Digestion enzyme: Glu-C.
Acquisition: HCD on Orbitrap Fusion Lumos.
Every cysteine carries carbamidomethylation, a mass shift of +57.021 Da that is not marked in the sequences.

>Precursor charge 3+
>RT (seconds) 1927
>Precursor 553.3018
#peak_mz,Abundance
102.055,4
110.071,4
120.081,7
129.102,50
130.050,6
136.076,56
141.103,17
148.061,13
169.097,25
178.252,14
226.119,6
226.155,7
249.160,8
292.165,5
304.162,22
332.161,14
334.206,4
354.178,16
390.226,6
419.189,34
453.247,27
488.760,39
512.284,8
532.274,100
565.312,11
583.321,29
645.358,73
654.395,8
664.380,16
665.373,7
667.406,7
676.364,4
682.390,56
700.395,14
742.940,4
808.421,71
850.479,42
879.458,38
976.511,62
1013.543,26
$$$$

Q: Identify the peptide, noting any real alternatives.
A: KTPQGAVPAYLLDRE
Estimated confidence: near certain

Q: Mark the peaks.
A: 532.274 = y4, 645.358 = y5, 808.421 = y6, 976.511 = y8, 682.390 = b7, 136.076 = immonium Y, 850.479 = b9, 488.760 = y8²⁺, 879.458 = y7, 419.189 = y3, 583.321 = b6, 453.247 = internal-PQGAV, 1013.543 = b10, 169.097 = internal-PA, 304.162 = y2, 141.103 = internal-PA-CO, 664.380 = b7-H2O, 354.178 = internal-PQGA, 332.161 = internal-PAY, 148.061 = y1, 565.312 = b6-H2O, 512.284 = b5, 654.395 = a7, 226.119 = internal-PQ, 390.226 = b8²⁺, 130.050 = y1-H2O, 292.165 = b6²⁺, 102.055 = immonium E

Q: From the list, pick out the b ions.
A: b5, b6, b7, b8, b9 and b10.